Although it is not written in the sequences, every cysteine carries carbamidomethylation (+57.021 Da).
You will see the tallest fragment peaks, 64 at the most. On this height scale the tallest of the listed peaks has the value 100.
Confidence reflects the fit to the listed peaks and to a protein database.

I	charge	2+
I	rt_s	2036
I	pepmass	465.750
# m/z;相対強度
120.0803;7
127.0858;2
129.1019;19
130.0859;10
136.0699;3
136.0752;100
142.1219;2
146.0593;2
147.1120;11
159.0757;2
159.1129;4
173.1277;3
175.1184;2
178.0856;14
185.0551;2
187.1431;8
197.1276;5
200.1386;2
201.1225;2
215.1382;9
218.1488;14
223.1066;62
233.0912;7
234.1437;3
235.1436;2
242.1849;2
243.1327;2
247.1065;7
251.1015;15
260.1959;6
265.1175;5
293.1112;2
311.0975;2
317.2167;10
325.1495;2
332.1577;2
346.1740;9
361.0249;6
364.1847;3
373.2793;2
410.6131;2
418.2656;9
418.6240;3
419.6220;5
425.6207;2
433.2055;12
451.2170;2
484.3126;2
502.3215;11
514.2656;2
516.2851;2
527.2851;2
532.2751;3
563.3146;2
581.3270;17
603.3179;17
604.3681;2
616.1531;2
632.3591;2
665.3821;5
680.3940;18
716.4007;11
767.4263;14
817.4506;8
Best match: YSVYTVAK (near certain, 99%)
Theoretical neutral mass: 929.4858 Da | Matched intensity: 65% | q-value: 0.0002 | From protein: Transmembrane 9 superfamily member 3 (TMN3, P40071) | Location: 349-356 | Organism: Saccharomyces cerevisiae | Measured neutral mass: 929.485 Da
Assigned peaks:
y1-H2O	129.10
y1-NH3	130.09
Imm-Y	136.08
y1	147.11
y2-H2O	200.14
y2-NH3	201.12
y2	218.15
a2	223.11
b2-H2O	233.09
internal YT-H2O	247.11
b2	251.10
internal YT	265.12
y3	317.22
b3-H2O	332.16
internal VYT-H2O	346.17
internal VYT	364.18
y4	418.27
internal SVYT	451.22
y5-H2O	563.31
y5	581.33
y6	680.39
y7	767.43

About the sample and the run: The sample was taken from Saccharomyces cerevisiae. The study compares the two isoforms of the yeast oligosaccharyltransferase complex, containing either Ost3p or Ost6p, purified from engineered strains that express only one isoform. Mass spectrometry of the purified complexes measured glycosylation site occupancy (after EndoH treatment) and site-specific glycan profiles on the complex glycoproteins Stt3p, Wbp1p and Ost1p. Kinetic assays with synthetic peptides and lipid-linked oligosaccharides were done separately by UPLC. The sample: strain: BY4742 derivative; material: purified oligosaccharyltransferase complex; genotype: OST3 complex only (ost6 deletion, OST3 overexpression, OST4-1D4 tag); extract: tryptic peptides, EndoH deglycosylated. Protein cleavage by trypsin. Mass spectrometer Q Exactive, fragmentation HCD.